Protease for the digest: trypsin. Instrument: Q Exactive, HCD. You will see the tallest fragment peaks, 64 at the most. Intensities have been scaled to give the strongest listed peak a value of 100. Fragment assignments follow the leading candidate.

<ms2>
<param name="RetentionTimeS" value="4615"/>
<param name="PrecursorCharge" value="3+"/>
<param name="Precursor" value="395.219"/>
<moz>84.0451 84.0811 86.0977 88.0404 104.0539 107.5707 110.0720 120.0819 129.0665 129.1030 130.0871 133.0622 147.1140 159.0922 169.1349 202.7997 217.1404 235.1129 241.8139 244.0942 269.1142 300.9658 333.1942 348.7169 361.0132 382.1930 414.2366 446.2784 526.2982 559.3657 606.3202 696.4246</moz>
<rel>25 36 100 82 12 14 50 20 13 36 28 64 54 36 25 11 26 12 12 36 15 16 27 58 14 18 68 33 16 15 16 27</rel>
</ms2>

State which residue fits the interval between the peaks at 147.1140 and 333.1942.
The gap is 186.0802, which matches tryptophan (W), residue mass 186.0793.

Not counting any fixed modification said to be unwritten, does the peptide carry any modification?
No modification to report.

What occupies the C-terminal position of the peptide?
Lysine, K.

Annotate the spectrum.
imm(Q-NH3) (84.05), imm(K-NH3) (84.08), imm(L/I) (86.10), a1+ (88.04), imm(M) (104.05), imm(H) (110.07), y1-H2O+ (129.10), y1-NH3+ (130.09), y1+ (147.11), imm(W) (159.09), b2+ (244.09), y2+ (333.19), y5++ (348.72), int LMH (382.19), y6++ (414.24), y3+ (446.28), y8-NH3++ (526.30), y4+ (559.37), y5+ (696.42)

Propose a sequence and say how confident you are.
DQLMHLLWK [secure, 99%]

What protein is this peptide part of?
NADH-ubiquinone oxidoreductase chain 1 (MT-ND1, P03886), residues 283 to 291.

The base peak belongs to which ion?
Peak m/z 86.0977 -> imm(L/I): the immonium ion of leucine or isoleucine.